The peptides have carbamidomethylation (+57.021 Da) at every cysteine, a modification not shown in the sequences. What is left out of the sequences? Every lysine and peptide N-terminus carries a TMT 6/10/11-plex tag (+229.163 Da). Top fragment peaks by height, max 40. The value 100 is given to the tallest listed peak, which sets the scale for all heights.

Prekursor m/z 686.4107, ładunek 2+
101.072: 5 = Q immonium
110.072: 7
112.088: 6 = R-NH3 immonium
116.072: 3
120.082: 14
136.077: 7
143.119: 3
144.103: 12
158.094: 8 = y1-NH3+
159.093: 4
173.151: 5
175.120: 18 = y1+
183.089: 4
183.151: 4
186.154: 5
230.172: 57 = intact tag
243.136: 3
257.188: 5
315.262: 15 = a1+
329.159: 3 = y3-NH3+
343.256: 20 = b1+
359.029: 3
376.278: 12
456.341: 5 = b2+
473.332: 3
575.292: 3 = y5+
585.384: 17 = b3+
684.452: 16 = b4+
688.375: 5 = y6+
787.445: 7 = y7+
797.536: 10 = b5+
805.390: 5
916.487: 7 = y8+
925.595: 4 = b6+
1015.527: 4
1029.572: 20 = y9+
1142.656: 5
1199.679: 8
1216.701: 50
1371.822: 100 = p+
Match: ILEVLQTNGR (confident)
Mods: only the fixed ones
Calculated mass: 1370.8085 Da
Precursor mass error: -1.2 ppm
Cleavages seen: 7 of 9
From protein: Lrp/AsnC family transcriptional regulator (H16_A3530, Q0K5Y2)
Protein's organism: Cupriavidus necator
Measured neutral mass: 1370.807 Da

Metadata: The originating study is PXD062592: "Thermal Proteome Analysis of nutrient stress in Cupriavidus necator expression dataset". Source species: Cupriavidus necator H16. Proteolysis was carried out with trypsin. The peptides were measured on Q Exactive. Fragments with a clear isotope pattern were recalculated as singly charged ions.